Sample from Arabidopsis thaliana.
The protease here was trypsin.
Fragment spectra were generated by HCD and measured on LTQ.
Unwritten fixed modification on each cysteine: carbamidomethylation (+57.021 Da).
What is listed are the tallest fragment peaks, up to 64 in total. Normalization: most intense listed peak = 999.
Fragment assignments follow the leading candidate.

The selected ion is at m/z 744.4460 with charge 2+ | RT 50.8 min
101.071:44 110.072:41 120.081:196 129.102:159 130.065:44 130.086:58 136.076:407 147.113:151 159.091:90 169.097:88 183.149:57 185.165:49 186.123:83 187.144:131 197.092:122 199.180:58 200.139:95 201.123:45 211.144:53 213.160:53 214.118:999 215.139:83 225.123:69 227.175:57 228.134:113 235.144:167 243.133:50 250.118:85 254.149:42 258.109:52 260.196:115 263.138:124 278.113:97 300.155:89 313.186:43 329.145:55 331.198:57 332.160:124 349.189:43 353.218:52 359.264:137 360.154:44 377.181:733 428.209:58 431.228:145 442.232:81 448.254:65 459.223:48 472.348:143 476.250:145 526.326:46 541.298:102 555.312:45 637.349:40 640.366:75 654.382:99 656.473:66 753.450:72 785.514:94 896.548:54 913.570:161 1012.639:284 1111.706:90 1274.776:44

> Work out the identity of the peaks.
{"y1 +K": 147.113, "y2 +I": 260.196, "y3 +V": 359.264, "y4 +I": 472.348, "y6 +AI": 656.473, "y7 +E": 785.514, "y8 +Q": 913.570, "y9 +V": 1012.639, "y10 +V": 1111.706, "y11 +Y": 1274.776, "b2 +VN": 214.118, "b3 +Y": 377.181, "b4 +V": 476.250, "y1-H2O": 129.102, "y1-NH3": 130.086, "y8-NH3": 896.548, "b2-NH3": 197.092, "b3-NH3": 360.154, "b4-NH3": 459.223, "a2": 186.123, "a3": 349.189, "a4": 448.254, "int(IV-CO)": 185.165, "int(II-CO)": 199.180, "int(VQ-CO)": 200.139, "int(IV)": 213.160, "int(II)": 227.175, "int(VQ)": 228.134, "int(YV-CO)": 235.144, "int(NY-CO)": 250.118, "int(QE)": 258.109, "int(YV)": 263.138, "int(NY)": 278.113, "int(QEA)": 329.145, "int(QEAI)": 442.232, "immonium Q": 101.071, "immonium Y": 136.076}

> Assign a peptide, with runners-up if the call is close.
VNYVVQEAIIVIK, probability 0.99

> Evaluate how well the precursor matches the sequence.
Referenced to the computed m/z of 744.4452, the error is +1.0 ppm.